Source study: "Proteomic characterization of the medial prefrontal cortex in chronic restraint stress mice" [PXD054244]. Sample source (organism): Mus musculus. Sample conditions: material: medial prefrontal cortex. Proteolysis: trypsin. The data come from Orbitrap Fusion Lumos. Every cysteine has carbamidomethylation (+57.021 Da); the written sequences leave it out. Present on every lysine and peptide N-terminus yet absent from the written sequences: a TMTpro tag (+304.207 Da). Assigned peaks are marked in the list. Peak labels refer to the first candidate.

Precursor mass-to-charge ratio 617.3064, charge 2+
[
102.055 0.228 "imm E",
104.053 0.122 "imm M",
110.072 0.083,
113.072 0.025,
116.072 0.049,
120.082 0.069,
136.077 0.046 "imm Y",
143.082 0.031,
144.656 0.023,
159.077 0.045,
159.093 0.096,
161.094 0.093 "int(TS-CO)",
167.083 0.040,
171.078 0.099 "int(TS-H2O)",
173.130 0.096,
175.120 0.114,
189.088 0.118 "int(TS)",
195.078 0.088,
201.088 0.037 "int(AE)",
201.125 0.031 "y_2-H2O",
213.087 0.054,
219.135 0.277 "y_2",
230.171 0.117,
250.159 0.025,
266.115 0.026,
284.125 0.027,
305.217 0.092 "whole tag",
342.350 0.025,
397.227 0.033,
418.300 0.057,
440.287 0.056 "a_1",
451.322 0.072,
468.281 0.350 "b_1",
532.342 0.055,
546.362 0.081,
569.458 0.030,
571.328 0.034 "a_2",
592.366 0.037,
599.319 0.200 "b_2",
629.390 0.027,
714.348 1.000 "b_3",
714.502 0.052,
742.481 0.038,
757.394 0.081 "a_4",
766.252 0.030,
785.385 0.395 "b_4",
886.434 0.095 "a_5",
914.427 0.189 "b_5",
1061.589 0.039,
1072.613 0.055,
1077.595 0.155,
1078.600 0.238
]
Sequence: YMDAETSL - 98%
Elemental formula: C47[13C]7H85N9[15N]2O19S
Theoretical neutral mass: 1232.5919 Da
Intensity explained: 64%
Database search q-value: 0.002
From protein: Sodium bicarbonate cotransporter 3 (Slc4a7, Q8BTY2)
Measured neutral mass: 1232.598 Da
Order not fixed by the main ion series: S7-L8